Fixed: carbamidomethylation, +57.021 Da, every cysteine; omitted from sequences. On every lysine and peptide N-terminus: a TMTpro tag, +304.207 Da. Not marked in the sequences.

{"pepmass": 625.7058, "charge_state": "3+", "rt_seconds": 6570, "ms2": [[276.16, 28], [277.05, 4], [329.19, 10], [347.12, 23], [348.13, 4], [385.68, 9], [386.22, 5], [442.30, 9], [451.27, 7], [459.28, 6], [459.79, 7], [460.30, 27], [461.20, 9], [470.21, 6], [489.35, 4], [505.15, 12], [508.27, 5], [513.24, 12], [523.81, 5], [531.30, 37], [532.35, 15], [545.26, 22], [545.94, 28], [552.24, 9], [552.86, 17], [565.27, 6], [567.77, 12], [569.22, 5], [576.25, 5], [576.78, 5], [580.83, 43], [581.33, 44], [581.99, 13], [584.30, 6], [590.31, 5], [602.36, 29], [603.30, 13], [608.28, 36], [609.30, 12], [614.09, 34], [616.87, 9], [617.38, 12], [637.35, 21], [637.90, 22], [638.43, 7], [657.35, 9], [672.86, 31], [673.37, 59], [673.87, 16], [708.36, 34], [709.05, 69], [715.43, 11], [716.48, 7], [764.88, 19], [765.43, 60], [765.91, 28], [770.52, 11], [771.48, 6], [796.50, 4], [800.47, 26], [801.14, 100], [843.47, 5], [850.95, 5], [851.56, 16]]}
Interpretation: ALPALFDGALAAIATR
Conf.: 0.99
Modified residues: only the fixed ones | Elemental formula: C80[13C]7H144N20[15N]2O23 | Calculated monoisotopic mass: 1874.0950 Da | Precursor error: +0.3 ppm | Matched intensity: 43% | Cleavages seen: 11 of 15 | From protein: Immediate-early protein 2 (KY5_6400c, A0A291QIN1) | Taxon: Streptomyces formicae | Measured neutral mass: 1874.096 Da | Order not fixed by the main ion series: A1-L2, P3-A4, F6-D7, G8-A9
Labelled peaks:
y2+ 276.16
y3-H2O+ or b4++ 329.19
y3+ 347.12
y4-H2O+ 442.30
y4+ 460.30
y4+ isotope 461.20
b2+ 489.35
y5+ 531.30
y5+ isotope 532.35
b9++ 581.33
y6-H2O+ 584.30
y6+ 602.36
y6+ isotope 603.30
b10++ 637.35
b4+ 657.35
b11++ 673.37
b12++ 708.36
y7+ 715.43
y7+ isotope 716.48
b13++ 765.43
b5+ 770.52
b5+ isotope 771.48
b14++ 800.47
y9+ 843.47
b15++ 850.95

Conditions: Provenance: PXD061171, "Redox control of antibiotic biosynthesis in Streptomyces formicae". This sample is of Streptomyces formicae origin. Conditions of this sample: material: whole-cell biomass; medium: SFM agar; time: 5 days growth. The proteins were cleaved with trypsin. Recorded with CID fragmentation (instrument: Orbitrap Eclipse). Fragments were measured at unit resolution, so match them within 0.5 m/z.